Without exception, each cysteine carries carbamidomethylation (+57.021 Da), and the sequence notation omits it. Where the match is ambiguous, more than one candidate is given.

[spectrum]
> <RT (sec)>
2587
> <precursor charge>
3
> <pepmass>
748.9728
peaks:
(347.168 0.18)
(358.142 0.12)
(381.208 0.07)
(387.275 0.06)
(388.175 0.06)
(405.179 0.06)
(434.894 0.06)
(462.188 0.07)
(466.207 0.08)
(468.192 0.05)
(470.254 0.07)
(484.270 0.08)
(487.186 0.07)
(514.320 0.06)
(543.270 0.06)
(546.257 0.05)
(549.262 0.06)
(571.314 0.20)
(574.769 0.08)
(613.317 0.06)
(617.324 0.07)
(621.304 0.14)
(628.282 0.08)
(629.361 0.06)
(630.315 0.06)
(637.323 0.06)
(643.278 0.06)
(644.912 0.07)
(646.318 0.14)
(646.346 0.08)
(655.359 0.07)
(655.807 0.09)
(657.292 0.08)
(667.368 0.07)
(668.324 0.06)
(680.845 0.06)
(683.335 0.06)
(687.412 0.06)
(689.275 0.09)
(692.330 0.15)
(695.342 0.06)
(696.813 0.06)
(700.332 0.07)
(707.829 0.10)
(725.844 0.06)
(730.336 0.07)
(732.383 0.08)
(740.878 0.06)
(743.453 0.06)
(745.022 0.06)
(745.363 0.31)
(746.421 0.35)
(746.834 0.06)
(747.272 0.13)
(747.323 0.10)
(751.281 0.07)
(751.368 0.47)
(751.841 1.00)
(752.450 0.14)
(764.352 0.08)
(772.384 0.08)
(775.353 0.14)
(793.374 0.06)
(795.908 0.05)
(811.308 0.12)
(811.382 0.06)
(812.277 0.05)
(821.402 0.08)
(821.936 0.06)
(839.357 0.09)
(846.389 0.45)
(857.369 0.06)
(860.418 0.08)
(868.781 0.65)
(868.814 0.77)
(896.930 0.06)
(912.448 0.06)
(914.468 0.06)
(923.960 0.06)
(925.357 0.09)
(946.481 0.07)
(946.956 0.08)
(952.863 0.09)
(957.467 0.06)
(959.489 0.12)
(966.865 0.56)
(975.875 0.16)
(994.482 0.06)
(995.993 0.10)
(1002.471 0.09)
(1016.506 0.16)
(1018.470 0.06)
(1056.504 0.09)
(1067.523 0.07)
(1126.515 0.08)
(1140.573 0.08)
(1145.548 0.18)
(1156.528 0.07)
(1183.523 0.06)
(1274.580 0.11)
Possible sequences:
1) IAHDVHDDDEDDDEDLTIY - 0.65
Peak assignments: 689.28 (b12++), 811.31 (b14++), 868.81 (b15++), 925.36 (b16++), 966.87 (b17-H2O++), 975.88 (b17++)

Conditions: The sample was taken from Arabidopsis thaliana. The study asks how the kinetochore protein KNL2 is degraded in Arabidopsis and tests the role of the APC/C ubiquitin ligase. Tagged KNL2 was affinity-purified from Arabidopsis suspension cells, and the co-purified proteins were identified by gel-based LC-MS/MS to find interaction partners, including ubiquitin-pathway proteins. Experimental condition: extract: IgG bead affinity purification, in-gel tryptic digest. The peptides come from proteins digested with trypsin. Analysis was carried out on maXis.